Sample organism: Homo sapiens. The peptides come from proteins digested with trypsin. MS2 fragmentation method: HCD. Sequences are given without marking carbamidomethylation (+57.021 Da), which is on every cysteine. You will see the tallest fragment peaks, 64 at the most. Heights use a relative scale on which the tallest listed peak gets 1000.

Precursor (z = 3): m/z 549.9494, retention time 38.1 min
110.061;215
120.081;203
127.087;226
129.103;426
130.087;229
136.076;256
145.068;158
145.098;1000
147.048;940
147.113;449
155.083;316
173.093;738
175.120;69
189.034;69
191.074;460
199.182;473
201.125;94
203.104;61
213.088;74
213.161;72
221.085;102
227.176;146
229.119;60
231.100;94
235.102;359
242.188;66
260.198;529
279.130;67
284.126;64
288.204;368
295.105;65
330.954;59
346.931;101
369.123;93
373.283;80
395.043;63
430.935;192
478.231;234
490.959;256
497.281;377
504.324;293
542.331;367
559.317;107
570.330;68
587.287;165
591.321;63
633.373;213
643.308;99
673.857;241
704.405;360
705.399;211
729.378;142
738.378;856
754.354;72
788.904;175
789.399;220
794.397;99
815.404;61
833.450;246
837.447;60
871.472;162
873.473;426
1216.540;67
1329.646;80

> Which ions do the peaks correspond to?
147.11 (y1 +K), 260.20 (y2 +L), 373.28 (y3 +I), 504.32 (y4 +M), 633.37 (y5 +E), 704.41 (y6 +A), 833.45 (y7 +E), 673.86 (y11++), 738.38 (y12++ +E), 788.90 (y13++ +T), 173.09 (b2 +AT), 587.29 (b5 +EER), 129.10 (y1-H2O), 130.09 (y1-NH3), 242.19 (y2-H2O), 729.38 (y12-H2O++), 155.08 (b2-H2O), 284.13 (b3-H2O), 145.10 (a2), 199.18 (internal-IL-CO), 201.13 (internal-VE-CO), 203.10 (internal-TE-CO), 213.09 (internal-TE-H2O), 227.18 (internal-IL), 229.12 (internal-VE), 231.10 (internal-TE), 789.40 (y13++ 13C)

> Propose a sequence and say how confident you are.
ATEERVEEAEMILK
Confidence in the match: confident
Runners-up: none

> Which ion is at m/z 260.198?
m/z 260.198 corresponds to y2, i.e. the last 2 residues (LK), charge 1+.

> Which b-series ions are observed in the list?
b2 and b5.

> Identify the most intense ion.
m/z 145.098 represents a2, namely the first 2 residues (AT), charge 1+, minus CO.

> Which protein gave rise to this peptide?
Ninein-like protein (NINL, Q9Y2I6), residues 1290 to 1303.